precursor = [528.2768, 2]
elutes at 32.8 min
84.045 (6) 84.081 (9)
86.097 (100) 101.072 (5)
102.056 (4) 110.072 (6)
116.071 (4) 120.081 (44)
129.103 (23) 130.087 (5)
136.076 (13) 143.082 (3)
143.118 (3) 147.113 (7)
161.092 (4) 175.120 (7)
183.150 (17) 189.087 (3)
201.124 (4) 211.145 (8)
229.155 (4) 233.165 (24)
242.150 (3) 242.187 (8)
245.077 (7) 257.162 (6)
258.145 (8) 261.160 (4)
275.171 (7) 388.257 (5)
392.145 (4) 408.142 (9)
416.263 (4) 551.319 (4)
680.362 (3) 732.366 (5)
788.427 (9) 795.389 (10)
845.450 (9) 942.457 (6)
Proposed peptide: LFDEYLQK
P(correct): 99%
Modifications: none
Explained intensity: 77%
Cleavages seen: 7 of 7
Observed mass: 1054.539 Da
Stretches of unproven order: none
Interpreted peaks:
86.097  imm(L/I)
120.081  imm(F)
233.165  a2
129.103  y1-18
136.076  imm(Y)
795.389  y6
408.142  int DEY
84.081  imm(K-17)
258.145  y2-17
245.077  int DE
275.171  y2
147.113  y1
257.162  y2-18
84.045  imm(E-18)
942.457  y7
130.087  y1-17
101.072  imm(Q)
388.257  y3
102.056  imm(E)
551.319  y4
261.160  b2
392.145  int FDE
242.150  int LQ
680.362  y5

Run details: The proteins were cleaved with trypsin. The peptides were measured on Q Exactive HF.